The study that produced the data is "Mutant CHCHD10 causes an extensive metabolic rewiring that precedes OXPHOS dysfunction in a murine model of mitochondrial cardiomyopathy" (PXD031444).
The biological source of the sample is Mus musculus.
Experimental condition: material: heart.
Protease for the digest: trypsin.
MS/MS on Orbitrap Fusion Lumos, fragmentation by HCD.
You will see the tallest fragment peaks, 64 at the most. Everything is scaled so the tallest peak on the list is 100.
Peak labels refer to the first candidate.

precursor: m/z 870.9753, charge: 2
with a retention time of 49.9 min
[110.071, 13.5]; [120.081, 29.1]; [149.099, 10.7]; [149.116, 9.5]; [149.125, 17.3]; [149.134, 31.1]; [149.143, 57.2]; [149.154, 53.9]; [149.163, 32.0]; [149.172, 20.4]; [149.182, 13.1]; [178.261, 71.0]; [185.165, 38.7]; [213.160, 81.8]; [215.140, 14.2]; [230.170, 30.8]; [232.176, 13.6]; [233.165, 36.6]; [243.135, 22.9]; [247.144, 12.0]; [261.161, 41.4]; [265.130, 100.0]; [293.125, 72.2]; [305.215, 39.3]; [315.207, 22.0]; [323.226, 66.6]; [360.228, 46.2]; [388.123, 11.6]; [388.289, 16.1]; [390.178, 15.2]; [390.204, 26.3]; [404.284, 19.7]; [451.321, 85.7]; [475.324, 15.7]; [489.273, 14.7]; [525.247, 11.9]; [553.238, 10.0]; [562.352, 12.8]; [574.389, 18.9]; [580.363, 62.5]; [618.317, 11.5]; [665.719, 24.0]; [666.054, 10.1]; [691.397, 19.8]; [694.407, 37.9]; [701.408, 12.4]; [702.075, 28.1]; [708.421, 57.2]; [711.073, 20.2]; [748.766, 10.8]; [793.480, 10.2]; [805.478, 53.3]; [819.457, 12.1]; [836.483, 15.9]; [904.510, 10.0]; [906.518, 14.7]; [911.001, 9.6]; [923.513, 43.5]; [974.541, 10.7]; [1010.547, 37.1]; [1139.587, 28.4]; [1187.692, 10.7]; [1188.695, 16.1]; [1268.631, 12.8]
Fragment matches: {"451.321": "y1", "580.363": "y2", "708.421": "y3", "836.483": "y4", "923.513": "y5", "1010.547": "y6", "1139.587": "y7", "1268.631": "y8", "213.160": "b2", "360.228": "b3", "562.352": "y2-18", "691.397": "y3-17", "819.457": "y4-17", "185.165": "a2", "390.204": "internal-FLE", "489.273": "internal-VFLE", "120.081": "imm F", "305.215": "whole tag"}
Candidates, best first:
1. IVFLEESSQQEK(tmtpro): confident
Mods: a TMTpro tag on K12 | Elemental formula: C71[13C]7H126N16[15N]2O26 | Precursor mass error: +5.4 ppm | Measured neutral mass: 1739.936 Da